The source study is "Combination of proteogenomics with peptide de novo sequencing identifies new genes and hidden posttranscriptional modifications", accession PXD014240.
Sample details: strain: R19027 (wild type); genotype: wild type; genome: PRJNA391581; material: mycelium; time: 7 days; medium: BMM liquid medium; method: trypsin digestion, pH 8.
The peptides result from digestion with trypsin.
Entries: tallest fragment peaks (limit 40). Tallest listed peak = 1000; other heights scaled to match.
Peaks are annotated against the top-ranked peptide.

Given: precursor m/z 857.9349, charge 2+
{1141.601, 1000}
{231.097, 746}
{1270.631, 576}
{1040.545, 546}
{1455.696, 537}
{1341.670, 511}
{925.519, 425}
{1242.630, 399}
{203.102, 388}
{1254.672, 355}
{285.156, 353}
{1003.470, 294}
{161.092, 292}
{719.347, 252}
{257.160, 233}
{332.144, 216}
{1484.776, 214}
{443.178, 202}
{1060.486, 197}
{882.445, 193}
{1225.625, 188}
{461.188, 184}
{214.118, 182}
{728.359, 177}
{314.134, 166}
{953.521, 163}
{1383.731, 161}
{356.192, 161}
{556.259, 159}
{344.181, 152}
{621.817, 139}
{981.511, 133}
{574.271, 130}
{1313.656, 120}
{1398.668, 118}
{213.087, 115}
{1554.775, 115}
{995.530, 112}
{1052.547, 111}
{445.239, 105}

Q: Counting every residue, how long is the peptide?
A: 18 amino acid residues.

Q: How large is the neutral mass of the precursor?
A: Result 1713.855 Da; calc: (m/z − 1.00728) × 2.

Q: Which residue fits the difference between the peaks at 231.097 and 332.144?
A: Spacing 101.047 -> threonine (T), residue mass 101.048.

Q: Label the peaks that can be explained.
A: 161.092 -> y2+, 445.239 -> y6+, 925.519 -> y11+, 1040.545 -> y12+, 1141.601 -> y13+, 1254.672 -> y14+, 1383.731 -> y15+, 1484.776 -> y16+, 231.097 -> b2+, 332.144 -> b3+, 461.188 -> b4+, 574.271 -> b5+, 1003.470 -> b9+, 1060.486 -> b10+, 1270.631 -> b12+, 1341.670 -> b13+, 1398.668 -> b14+, 1455.696 -> b15+, 728.359 -> b15++, 1554.775 -> b16+, 213.087 -> b2-H2O+, 314.134 -> b3-H2O+, 443.178 -> b4-H2O+, 556.259 -> b5-H2O+, 719.347 -> b15-H2O++, 203.102 -> a2+, 1242.630 -> a12+, 214.118 -> int. GGV, 285.156 -> int. AGGV, 344.181 -> int. TEL

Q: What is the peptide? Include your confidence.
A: TETELTDGRGPIAGGVAA
Probability correct: 0.99

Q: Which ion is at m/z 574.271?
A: mz=574.271; ion=b5+; description=the first 5 residues (TETEL), charge 1+